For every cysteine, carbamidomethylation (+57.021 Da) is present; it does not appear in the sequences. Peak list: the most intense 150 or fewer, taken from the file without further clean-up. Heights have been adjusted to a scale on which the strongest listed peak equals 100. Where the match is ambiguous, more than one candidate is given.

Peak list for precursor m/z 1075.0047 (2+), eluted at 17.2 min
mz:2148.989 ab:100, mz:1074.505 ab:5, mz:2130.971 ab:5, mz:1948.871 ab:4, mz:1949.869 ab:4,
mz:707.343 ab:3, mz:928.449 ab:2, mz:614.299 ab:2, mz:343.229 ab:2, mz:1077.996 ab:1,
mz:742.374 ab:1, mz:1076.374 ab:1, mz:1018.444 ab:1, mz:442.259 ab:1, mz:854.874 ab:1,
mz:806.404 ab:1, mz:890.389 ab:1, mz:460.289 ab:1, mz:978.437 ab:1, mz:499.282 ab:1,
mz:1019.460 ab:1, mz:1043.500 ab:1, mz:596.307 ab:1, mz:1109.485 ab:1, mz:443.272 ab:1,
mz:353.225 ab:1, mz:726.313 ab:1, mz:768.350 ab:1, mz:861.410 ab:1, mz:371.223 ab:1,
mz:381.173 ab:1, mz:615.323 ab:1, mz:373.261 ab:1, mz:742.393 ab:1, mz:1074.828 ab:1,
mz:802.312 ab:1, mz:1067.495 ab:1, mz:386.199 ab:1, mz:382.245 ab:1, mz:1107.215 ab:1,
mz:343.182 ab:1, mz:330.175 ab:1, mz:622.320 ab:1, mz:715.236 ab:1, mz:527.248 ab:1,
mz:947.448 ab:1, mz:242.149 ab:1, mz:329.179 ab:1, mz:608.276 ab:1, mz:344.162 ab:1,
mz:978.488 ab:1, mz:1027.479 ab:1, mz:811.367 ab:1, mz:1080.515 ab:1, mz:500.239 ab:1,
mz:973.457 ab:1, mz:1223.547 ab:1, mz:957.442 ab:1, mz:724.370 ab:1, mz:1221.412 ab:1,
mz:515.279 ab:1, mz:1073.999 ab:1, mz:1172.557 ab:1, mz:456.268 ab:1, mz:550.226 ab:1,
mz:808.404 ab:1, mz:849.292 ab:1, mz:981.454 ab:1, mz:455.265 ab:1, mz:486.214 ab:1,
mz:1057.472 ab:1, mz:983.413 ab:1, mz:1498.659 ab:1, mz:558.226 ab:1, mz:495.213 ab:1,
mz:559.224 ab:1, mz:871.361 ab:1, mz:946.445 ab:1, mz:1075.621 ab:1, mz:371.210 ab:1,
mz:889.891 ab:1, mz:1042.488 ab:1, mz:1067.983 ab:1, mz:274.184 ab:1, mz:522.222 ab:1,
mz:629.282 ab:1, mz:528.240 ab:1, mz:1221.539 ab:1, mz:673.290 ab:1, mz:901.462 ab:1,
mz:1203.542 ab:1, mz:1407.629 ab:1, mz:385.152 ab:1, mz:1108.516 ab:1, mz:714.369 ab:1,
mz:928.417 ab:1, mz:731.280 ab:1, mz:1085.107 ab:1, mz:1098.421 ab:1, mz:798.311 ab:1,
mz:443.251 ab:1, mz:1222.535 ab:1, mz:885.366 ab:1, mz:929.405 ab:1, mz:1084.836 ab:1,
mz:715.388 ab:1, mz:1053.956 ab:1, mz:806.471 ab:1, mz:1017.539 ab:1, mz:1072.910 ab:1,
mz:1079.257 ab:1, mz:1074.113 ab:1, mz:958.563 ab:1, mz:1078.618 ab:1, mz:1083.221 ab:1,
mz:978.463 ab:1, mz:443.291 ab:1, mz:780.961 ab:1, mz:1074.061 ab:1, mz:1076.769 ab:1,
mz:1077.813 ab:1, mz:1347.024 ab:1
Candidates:
1. ISGLAGDQWNEGDVSCSVVR (90%)
Modifications: only the fixed ones | Elemental formula: C89H141N27O33S | Theoretical neutral mass: 2147.9906 Da | Bonds covered: 15 of 19 | From protein: Adenylosuccinate lyase (Amuc_1941, B2UNN8) | Residues: 307-326 | Neutral mass: 2147.995 Da | Order not shown by the fragments: G12-D13, S15-C16, S17-V18, V19-R20
Fragment ions: 274.184 y2, 460.289 y4, 707.343 y6, 806.404 y7, 978.463 y9, 1221.539 y11, 1407.629 y12, 768.350 y13²⁺, 889.891 y16²⁺, 946.445 y17²⁺, 1948.871 y18, 1018.444 y19²⁺, 371.223 b4, 442.259 b5, 499.282 b6, 614.299 b7, 742.374 b8, 928.449 b9, 1042.488 b10, 443.251 y4-NH3, 1203.542 y11-H2O, 596.307 b7-H2O, 724.370 b8-H2O, 343.229 a4, 714.369 a8, 2148.989 p, 1222.535 y11 iso1, 1949.869 y18 iso1

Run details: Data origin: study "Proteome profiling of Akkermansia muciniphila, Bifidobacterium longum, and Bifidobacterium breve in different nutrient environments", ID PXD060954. The origin of the sample is Akkermansia muciniphila ATCC BAA-835. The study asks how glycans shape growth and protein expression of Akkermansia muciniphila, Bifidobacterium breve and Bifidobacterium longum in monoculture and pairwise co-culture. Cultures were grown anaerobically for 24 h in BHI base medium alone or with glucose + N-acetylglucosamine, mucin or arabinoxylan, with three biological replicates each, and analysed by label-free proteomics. Experimental condition: strain: ATCC BAA-835; treatment: monoculture; medium: BHI base medium; material: cell pellet; time: 24 h. Proteolysis: trypsin. Acquisition instrument: timsTOF Pro.